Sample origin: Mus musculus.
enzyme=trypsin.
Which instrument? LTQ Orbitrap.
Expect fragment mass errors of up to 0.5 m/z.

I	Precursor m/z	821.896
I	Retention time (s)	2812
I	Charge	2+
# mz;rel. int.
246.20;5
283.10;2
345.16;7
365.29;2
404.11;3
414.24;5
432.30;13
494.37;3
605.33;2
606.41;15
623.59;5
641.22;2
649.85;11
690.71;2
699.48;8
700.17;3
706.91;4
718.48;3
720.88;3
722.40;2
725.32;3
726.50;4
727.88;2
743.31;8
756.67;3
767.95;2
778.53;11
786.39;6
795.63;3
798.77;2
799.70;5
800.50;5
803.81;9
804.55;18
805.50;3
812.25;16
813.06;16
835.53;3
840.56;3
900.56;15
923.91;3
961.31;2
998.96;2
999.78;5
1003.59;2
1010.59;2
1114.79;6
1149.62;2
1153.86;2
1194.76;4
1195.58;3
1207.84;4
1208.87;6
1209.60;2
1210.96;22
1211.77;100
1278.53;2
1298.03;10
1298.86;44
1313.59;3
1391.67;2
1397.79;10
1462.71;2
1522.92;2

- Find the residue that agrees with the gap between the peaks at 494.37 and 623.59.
  Delta = 129.22; match: glutamate (E) (residue mass 129.04).

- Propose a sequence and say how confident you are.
  MNVSPDVNYEELAR[Label:13C(6)] (0.99)

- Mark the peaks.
  - b2, 246.20
- b3, 345.16
- y3, 365.29
- b4-H2O, 414.24
- b4, 432.30
- y4, 494.37
- y5-NH3 or y10^2, 606.41
- y5, 623.59
- y11^2, 649.85
- y12^2, 699.48
- b7-H2O, 725.32
- b7-NH3, 726.50
- b7, 743.31
- y13^2, 756.67
- y6, 786.39
- b8-NH3, 840.56
- y7, 900.56
- y8, 999.78
- b9-NH3, 1003.59
- y9, 1114.79
- b10, 1149.62
- y10-NH3, 1194.76
- y10-NH3 M+1, 1195.58
- y10, 1211.77
- y11, 1298.86
- b12, 1391.67
- y12, 1397.79
- b13, 1462.71

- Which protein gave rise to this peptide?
  26S proteasome regulatory subunit 6A (Psmc3, O88685), residues 376 to 389.

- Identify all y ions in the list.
  y3, y4, y5, y6, y7, y8, y9, y10, y11, y12 and y13.

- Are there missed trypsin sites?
  It has none.

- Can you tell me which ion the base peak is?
  It is y10 at m/z 1211.77: the last 10 residues (PDVNYEELAR), charge 1+.